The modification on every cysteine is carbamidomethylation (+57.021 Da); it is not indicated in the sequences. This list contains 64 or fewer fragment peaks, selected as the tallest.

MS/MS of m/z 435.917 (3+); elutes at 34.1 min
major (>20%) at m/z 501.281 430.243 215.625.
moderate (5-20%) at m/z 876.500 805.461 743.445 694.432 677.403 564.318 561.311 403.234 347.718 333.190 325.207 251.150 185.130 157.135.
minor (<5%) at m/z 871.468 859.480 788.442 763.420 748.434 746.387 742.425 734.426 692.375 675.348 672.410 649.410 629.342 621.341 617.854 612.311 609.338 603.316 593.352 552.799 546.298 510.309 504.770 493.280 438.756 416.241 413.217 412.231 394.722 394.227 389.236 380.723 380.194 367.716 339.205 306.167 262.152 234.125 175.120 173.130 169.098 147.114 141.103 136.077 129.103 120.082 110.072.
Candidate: ALLHELQAPASR
Posterior probability: 99%
Also possible: none
Mods: none
Elemental formula: C57H96N18O17
Share of listed intensity explained: 80%
Source protein: N-lysine methyltransferase SETD6 (SETD6, Q8TBK2)
Species: Homo sapiens
Interpreted peaks: [(110.072, "imm. H"), (141.103, "internal AP-CO"), (157.135, "a2"), (169.098, "internal AP"), (175.120, "y1"), (185.130, "b2"), (215.625, "y4 2+"), (251.150, "internal LH"), (262.152, "y2"), (306.167, "y6-H2O 2+"), (333.190, "y3"), (339.205, "b6 2+"), (380.194, "internal LHE"), (394.227, "b7-H2O 2+"), (394.722, "b7-NH3 2+"), (403.234, "b7 2+"), (412.231, "y4-H2O"), (413.217, "y4-NH3"), (430.243, "y4"), (438.756, "b8 2+"), (493.280, "internal LLHE"), (501.281, "y5"), (504.770, "y9 2+"), (552.799, "y10-NH3 2+"), (561.311, "y10 2+"), (564.318, "b5"), (609.338, "y11-NH3 2+"), (612.311, "y6-NH3"), (617.854, "y11 2+"), (629.342, "y6"), (649.410, "a6"), (677.403, "b6"), (742.425, "y7"), (788.442, "b7-NH3"), (805.461, "b7"), (859.480, "b8-NH3"), (871.468, "y8"), (876.500, "b8")]

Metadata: This one is from Homo sapiens. Fragmentation mode: HCD.